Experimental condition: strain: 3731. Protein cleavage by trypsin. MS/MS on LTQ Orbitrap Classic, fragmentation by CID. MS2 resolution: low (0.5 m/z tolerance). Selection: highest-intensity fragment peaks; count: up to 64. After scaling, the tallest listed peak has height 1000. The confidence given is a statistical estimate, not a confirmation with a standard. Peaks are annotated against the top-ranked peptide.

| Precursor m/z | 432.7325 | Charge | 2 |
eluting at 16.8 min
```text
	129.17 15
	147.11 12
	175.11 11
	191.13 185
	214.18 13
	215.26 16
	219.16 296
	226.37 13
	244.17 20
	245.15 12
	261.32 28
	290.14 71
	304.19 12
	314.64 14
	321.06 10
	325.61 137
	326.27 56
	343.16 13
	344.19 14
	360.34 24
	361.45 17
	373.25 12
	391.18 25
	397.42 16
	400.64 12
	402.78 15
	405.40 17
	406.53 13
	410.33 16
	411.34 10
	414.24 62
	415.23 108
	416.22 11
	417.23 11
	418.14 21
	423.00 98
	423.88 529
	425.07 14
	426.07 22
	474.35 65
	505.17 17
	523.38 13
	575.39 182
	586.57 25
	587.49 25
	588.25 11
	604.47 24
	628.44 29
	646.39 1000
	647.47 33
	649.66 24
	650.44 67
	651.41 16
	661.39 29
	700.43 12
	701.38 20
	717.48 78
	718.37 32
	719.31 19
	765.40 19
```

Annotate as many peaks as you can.
191.13 a2, 219.16 b2, 244.17 y2-NH3, 261.32 y2, 290.14 b3, 360.34 y3, 391.18 b4, 423.88 p-H2O(2+), 474.35 y4, 575.39 y5, 604.47 b6, 628.44 y6-H2O, 646.39 y6, 647.47 y6 iso1, 701.38 b7-NH3, 717.48 y7

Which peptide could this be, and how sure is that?
FAATNVNK (high, 99%)